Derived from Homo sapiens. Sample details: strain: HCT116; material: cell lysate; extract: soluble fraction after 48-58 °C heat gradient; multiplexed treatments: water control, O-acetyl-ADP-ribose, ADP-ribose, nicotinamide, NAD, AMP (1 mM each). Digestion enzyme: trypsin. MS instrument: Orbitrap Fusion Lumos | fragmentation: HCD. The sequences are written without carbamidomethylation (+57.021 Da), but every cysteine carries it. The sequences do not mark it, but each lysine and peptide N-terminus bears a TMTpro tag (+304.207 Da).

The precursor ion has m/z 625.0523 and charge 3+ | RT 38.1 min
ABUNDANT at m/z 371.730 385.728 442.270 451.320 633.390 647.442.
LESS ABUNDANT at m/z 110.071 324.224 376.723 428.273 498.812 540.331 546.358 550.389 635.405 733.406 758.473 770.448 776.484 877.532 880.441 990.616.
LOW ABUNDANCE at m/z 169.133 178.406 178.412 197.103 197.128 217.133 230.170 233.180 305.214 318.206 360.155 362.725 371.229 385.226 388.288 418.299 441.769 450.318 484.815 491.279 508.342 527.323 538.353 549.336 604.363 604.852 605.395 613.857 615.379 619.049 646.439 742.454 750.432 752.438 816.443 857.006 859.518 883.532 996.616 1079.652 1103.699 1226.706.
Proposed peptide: LQSHLLTEPVK
Confidence: 99%
Elemental formula: C73[13C]14H147N17[15N]4O23; Matched intensity: 74%; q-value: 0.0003; Residues the ladder does not order: none
Peaks accounted for:
| m/z | ion |
|---|---|
| 110.071 | Imm-H |
| 169.133 | internal PV-CO |
| 197.128 | internal PV |
| 305.214 | intact tag |
| 324.224 | y(3)^2+ |
| 376.723 | b(4)-H2O^2+ |
| 385.728 | b(4)^2+ |
| 418.299 | b(1) |
| 442.270 | b(5)^2+ |
| 451.320 | y(1) |
| 498.812 | b(6)^2+ |
| 540.331 | b(7)-H2O^2+ |
| 546.358 | b(2) |
| 549.336 | b(7)^2+ |
| 550.389 | y(2) |
| 604.852 | b(8)-H2O^2+ |
| 605.395 | a(3) |
| 613.857 | b(8)^2+ |
| 615.379 | b(3)-H2O |
| 619.049 | p-H2O^3+ |
| 633.390 | b(3) |
| 647.442 | y(3) |
| 742.454 | a(4) |
| 752.438 | b(4)-H2O |
| 758.473 | y(4)-H2O |
| 770.448 | b(4) |
| 776.484 | y(4) |
| 859.518 | y(5)-H2O |
| 877.532 | y(5) |
| 883.532 | b(5) |
| 990.616 | y(6) |
| 996.616 | b(6) |
| 1079.652 | b(7)-H2O |
| 1103.699 | y(7) |
| 1226.706 | b(8) |